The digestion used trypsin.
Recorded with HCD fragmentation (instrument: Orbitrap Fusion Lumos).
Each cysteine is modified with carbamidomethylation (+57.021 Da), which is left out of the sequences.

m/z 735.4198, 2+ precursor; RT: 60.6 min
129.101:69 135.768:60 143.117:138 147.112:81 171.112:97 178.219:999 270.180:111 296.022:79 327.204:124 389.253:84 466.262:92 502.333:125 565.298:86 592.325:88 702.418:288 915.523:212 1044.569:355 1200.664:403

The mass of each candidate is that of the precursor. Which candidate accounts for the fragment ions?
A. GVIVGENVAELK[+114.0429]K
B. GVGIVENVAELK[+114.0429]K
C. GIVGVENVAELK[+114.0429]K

Choice C, GIVGVENVAELK[+114.0429]K.

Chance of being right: 99%
Peaks accounted for: 129.101 (y1-H2O+), 143.117 (a2+), 147.112 (y1+), 171.112 (b2+), 270.180 (b3+), 327.204 (b4+), 389.253 (y2+), 502.333 (y3+), 592.325 (y10-NH3++), 702.418 (y5+), 915.523 (y7+), 1044.569 (y8+), 1200.664 (y10+)